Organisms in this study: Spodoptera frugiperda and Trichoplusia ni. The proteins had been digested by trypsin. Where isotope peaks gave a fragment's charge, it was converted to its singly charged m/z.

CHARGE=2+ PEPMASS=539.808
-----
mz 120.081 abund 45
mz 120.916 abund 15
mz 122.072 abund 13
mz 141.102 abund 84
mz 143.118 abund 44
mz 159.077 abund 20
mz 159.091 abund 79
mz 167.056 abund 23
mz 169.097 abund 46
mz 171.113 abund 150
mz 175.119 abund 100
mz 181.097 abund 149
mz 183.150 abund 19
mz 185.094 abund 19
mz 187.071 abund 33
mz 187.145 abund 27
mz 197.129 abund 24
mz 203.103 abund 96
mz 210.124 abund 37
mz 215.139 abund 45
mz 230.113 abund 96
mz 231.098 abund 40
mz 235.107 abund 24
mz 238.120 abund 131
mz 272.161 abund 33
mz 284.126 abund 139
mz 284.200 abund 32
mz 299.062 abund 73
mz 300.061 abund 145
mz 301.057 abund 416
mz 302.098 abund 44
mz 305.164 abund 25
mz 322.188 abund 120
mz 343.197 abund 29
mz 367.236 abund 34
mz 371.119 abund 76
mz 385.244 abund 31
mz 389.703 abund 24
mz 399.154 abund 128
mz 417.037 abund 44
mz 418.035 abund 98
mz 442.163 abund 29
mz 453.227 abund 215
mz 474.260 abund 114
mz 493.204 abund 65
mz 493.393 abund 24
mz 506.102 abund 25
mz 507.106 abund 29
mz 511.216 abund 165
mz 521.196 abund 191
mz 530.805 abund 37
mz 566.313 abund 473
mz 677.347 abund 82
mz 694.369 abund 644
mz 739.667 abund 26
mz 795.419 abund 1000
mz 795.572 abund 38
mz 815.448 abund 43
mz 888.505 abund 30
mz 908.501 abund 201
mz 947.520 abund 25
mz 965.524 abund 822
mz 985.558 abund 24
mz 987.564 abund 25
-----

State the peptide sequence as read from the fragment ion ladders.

The precursor has m/z 539.808 and charge 2+, which gives a neutral mass of 1077.601 Da.

The y ions, taken from the C-terminus, build up from water plus a proton (19.018):
y1 175.119: +156.101 = R
y2 322.188: +147.069 = F
y3 453.227: +131.039 = M
y4 566.313: +113.086 = L/I
y5 694.369: +128.056 = Q
y6 795.419: +101.050 = T
y7 908.501: +113.082 = L/I
y8 965.524: +57.023 = G
Gap between the last y ion and the whole peptide (MH+): 113.08 = L/I

b fragments, read from the N-terminus, starting with one proton (1.007):
b2 171.113: +170.106 = a gap consistent with A + V, or G + L/I
b3 284.200: +113.087 = L/I
b4 385.244: +101.044 = T

Peptide matched to the spectrum: LGLTQIMFR, computed mass 1077.600 Da. Caveat: nothing in these steps tells L from I.

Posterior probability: 0.99
Fragment assignments: imm(F) = 120.081, a2 = 143.118, b2 = 171.113, y1 = 175.119, internal-LT-CO = 187.145, internal-LT-H2O = 197.129, internal-LT = 215.139, internal-TQ = 230.113, internal-GLT = 272.161, b3 = 284.200, y2-NH3 = 305.164, y2 = 322.188, internal-LTQ = 343.197, b4-H2O = 367.236, b4 = 385.244, y6-NH3^2 = 389.703, y3 = 453.227, y8-H2O^2 = 474.260, precursor-H2O^2 = 530.805, y4 = 566.313, y5-NH3 = 677.347, y5 = 694.369, y6 = 795.419, y7 = 908.501, y8-H2O = 947.520, y8 = 965.524